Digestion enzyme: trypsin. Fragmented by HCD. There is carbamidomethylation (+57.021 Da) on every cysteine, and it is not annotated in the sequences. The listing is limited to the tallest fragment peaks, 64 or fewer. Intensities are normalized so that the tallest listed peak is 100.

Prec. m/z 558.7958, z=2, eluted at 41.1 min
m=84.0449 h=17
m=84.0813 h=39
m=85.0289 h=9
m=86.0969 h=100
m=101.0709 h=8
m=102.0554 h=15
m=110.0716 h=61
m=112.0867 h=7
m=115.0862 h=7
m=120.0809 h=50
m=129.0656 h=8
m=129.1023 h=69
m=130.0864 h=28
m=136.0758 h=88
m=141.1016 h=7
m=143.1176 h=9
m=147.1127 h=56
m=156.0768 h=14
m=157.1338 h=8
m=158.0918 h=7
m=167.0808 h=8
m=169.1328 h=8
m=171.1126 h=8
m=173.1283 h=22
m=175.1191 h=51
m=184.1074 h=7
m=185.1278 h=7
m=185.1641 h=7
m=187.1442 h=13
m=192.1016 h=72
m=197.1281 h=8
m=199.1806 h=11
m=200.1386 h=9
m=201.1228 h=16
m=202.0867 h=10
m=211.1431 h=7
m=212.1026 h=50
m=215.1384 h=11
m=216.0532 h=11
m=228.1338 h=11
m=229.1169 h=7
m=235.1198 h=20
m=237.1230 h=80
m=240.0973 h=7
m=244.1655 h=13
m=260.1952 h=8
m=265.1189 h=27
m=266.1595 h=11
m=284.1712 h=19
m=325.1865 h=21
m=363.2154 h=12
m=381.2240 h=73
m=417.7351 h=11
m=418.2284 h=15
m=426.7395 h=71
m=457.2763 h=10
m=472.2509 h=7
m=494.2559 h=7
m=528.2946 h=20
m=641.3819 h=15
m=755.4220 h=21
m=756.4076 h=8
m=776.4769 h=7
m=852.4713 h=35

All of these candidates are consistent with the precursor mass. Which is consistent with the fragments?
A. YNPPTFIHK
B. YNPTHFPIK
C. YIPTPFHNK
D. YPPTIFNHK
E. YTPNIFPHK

Option E.

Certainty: 99%
Ion assignments:
84.0813 K-NH3 immonium
86.0969 L/I immonium
110.0716 H immonium
120.0809 F immonium
129.1023 y1-H2O
130.0864 y1-NH3
136.0758 Y immonium
147.1127 y1
184.1074 internal PN-CO
200.1386 internal NI-CO
212.1026 internal PN
228.1338 internal NI
235.1198 internal PH
237.1230 a2
265.1189 b2
266.1595 y2-H2O
284.1712 y2
325.1865 internal PNI
363.2154 y3-H2O
381.2240 y3
418.2284 y7-NH3 2+
426.7395 y7 2+
528.2946 y4
641.3819 y5
755.4220 y6
852.4713 y7